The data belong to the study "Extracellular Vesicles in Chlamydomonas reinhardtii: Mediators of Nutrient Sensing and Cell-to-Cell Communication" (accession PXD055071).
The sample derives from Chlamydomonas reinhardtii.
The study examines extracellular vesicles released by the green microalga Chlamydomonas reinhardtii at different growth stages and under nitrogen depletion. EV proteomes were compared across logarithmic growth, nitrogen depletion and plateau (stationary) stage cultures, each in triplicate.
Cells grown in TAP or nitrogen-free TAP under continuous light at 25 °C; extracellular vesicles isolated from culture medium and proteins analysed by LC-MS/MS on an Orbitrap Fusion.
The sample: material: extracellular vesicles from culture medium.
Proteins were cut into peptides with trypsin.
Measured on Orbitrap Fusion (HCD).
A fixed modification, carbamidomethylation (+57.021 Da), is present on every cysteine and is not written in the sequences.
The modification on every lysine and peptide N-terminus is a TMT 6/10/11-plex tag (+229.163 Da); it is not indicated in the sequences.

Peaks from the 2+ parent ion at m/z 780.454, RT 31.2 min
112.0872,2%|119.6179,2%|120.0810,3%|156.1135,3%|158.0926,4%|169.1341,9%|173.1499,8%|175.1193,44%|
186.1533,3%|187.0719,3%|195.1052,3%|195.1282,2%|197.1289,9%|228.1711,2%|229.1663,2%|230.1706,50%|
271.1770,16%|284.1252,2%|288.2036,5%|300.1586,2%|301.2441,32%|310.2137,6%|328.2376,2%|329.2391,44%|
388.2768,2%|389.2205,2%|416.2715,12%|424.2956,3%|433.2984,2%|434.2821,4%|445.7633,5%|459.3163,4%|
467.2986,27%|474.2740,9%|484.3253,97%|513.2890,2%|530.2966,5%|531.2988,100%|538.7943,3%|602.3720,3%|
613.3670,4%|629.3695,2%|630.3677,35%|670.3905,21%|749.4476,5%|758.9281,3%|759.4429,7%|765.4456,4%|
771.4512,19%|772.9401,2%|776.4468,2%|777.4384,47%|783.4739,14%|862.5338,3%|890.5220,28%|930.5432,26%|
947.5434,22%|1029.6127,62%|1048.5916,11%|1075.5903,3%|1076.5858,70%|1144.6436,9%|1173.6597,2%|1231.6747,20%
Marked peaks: 531.2988 b3; 484.3253 y4; 1076.5858 b8; 1029.6127 y9; 230.1706 tag ion; 777.4384 b5; 175.1193 y1; 329.2391 b1; 630.3677 b4; 301.2441 a1; 890.5220 b6; 467.2986 y4-NH3; 930.5432 y8; 947.5434 b7; 670.3905 y6; 1231.6747 y11; 771.4512 prec-H2O++; 271.1770 y2-NH3; 783.4739 y7; 416.2715 b2; 1048.5916 a8; 197.1289 PV internal; 1144.6436 y10; 169.1341 PV-CO internal; 310.2137 PVL internal; 288.2036 y2; 158.0926 y1-NH3; 613.3670 y5; 602.3720 a4; 120.0810 F immonium; 187.0719 GE internal; 300.1586 LGE internal; 284.1252 GEP internal; 388.2768 a2; 112.0872 R-NH3 immonium; 513.2890 b3-H2O
Peptide call: VSDVFLGEPVLR, 99%
Monoisotopic mass: 1558.8922 Da
Matched intensity: 90%
Cleavages seen: 10 of 11
Species: Chlamydomonas reinhardtii
Order not fixed by the main ion series: P9-V10